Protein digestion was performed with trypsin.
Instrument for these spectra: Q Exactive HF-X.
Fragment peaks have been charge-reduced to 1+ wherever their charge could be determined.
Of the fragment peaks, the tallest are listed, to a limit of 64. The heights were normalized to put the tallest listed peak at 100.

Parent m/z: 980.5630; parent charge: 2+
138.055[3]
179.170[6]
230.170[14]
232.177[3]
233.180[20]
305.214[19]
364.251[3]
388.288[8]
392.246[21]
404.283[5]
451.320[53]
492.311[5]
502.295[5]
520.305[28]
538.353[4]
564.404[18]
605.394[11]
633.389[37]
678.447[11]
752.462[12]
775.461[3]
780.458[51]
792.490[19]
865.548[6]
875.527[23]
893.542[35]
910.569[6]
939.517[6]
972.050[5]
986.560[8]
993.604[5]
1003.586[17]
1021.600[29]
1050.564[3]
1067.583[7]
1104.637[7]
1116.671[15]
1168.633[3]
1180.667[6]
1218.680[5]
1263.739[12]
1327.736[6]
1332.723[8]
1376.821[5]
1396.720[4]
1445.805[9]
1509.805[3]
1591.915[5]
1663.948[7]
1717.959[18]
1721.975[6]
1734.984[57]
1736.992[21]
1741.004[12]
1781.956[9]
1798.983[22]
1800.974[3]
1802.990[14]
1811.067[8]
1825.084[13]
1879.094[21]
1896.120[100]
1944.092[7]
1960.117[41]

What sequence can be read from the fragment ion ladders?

The neutral mass of the precursor (m/z 980.5630, 2+) is 1959.111 Da.

y-ion series, C-terminus onward, starting at 19.018 (water plus a proton):
y1 451.320: +432.302 = K(+304.21)
y2 564.404: +113.084 = L/I
y3 678.447: +114.043 = N
y4 792.490: +114.043 = N
y ion 1327.736: +535.246 = residues not identified by this step
Subtracting the last y ion from MH+: 632.38 = residues not identified by this step

We read the b series from the N-terminus, starting from a proton (1.007):
b1 392.246: +391.239 = S with the terminal +304.21
b2 520.305: +128.059 = Q
b3 633.389: +113.084 = L/I
b ion 1168.633: +535.244 = residues not identified by this step
b ion 1396.720: +228.087 = a gap that fits M + P, or N + N (order open)
b ion 1509.805: +113.085 = L/I
MH+ less water exceeds the last b ion by 432.30, corresponding to K(+304.21)

Reading, N- to C-terminus: [+304.2071]-SQL[535.244 Da]NNLK[+304.2071] (unresolved stretches are given as masses). Mass does not tell L from I, so L stands for either.

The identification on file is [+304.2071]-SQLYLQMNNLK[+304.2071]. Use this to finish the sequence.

The gap of 535.244 is YLQM, calculated 535.246.
The peptide's calculated mass is 1959.111 Da.

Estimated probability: 99%
Assignments:
451.320,y1
564.404,y2
678.447,y3
792.490,y4
1327.736,y8
392.246,b1
520.305,b2
633.389,b3
1168.633,b7
1396.720,b9
1509.805,b10
775.461,y4-NH3
502.295,b2-H2O
364.251,a1
492.311,a2
605.394,a3
972.050,prec-NH3^2
1960.117,prec
305.214,intact tag